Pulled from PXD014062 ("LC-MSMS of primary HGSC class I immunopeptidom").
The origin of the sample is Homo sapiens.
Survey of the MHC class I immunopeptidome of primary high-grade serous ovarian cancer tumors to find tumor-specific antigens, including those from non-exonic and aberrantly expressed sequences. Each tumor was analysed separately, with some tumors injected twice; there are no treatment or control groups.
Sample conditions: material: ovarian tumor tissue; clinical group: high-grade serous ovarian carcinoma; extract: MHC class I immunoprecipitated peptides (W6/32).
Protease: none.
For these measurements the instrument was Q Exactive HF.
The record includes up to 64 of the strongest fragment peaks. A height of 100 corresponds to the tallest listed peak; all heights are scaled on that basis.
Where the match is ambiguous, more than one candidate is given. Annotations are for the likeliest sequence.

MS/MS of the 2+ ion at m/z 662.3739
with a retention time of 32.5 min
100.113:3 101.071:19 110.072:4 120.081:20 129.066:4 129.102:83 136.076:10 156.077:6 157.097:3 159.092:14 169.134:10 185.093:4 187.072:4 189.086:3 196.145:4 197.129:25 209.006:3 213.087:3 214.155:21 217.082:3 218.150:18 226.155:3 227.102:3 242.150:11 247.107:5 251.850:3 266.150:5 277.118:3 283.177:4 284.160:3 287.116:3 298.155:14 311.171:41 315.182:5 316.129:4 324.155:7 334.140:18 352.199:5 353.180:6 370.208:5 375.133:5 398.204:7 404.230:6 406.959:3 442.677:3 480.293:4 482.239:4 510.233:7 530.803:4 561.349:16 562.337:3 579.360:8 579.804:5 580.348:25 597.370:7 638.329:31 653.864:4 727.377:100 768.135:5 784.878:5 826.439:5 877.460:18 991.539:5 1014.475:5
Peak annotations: y2 +KA = 218.150, y3 +W = 404.230, y6 +PPE = 727.377, y7 +V = 826.439, b2 +QL = 242.150, b3 +Q = 370.208, b5 +KV = 597.370, b3-H2O = 352.199, b3-NH3 = 353.180, b4-H2O = 480.293, b5-H2O = 579.360, b5-NH3 = 580.348, a1 = 101.071, a2 = 214.155, parent-NH3(2+) = 653.864, internal PPE = 324.155, internal PPEW = 510.233, internal PPEWK = 638.329, immonium W = 159.092
Best candidate: QLQKVPPEWKA (0.99)
Modified residues: none
Monoisotopic mass: 1322.7347 Da
Matched intensity: 43%
Bonds covered: 6 of 10
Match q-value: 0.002
Protein match: Fibrinogen alpha chain (FGA, P02671)
Taxon: Homo sapiens
Order not fixed by the main ion series: Q1-L2, P6-E8, K10-A11